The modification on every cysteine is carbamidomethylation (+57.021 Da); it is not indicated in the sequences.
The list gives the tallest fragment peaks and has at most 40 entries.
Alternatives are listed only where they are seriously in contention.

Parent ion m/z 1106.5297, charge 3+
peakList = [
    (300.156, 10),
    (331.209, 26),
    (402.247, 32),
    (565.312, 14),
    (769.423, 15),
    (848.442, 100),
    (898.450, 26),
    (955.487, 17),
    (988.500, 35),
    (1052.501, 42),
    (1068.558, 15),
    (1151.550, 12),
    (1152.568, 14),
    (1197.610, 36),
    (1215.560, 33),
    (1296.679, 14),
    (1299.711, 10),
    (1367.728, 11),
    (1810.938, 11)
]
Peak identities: 331.209: y3 +GVR, 402.247: y4 +A, 565.312: y5 +Y, 848.442: y7 +PW, 1052.501: y9 +GM(+15.99), 1215.560: y10 +Y, 769.423: b7, 955.487: b9 +EG, 1068.558: b10 +L, 1197.610: b11 +E, 1296.679: b12 +V, 1367.728: b13 +A, 988.500: y9-CH4SO, 300.156: int(EGL)
Best hit: GLRDDLVEGLEVAGTYDGELYGM(+15.99)PWYAGVR, 90%
Modified residues: oxidation on M23; Molecular formula: C148H221N37O48S; Calculated monoisotopic mass: 3316.5710 Da; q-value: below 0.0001; Order not shown by the fragments: G1-V7, E8-G9, G14-L20, G22-M23, P24-W25, G28-R30

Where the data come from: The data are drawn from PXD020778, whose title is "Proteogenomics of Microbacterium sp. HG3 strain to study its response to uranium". Sampled organism(s): Microbacterium sp. Sample conditions: strain: HG3. Digestion enzyme: trypsin. Acquisition was done on Q Exactive HF.